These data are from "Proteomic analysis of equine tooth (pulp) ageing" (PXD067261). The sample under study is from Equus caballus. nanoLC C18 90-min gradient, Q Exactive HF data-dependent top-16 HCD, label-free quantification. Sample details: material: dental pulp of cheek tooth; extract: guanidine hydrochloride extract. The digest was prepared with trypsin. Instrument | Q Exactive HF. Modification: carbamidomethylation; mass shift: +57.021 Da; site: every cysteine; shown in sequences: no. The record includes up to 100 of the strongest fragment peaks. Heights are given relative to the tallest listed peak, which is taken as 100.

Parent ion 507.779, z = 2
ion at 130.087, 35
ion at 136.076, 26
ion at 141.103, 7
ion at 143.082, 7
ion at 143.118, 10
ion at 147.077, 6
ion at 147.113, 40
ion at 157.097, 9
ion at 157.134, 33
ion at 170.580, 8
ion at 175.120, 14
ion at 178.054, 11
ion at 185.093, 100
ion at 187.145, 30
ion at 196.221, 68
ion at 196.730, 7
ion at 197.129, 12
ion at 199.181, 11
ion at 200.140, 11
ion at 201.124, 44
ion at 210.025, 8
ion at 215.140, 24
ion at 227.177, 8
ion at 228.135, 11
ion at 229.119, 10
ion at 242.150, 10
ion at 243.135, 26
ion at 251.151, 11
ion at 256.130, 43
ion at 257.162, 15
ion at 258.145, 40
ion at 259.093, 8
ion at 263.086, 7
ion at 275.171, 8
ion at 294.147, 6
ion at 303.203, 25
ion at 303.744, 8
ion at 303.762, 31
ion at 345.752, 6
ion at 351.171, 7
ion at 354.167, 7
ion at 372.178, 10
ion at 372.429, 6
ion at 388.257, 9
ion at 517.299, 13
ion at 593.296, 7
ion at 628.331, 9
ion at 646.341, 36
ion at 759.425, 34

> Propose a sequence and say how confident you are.
(+42.01)-AAALEELQK (99%)

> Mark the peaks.
y1 (147.113), y2 (275.171), y3 (388.257), y4 (517.299), y5 (646.341), y6 (759.425), b2 (185.093), b3 (256.130), y1-NH3 (130.087), y2-H2O (257.162), y2-NH3 (258.145), y5-H2O (628.331), a2 (157.097), a3 (228.135), internal AA (143.082), internal LE-CO (215.140), internal LQ (242.150), internal LE (243.135), internal EE (259.093), internal LEE-H2O (354.167), internal LEE (372.178)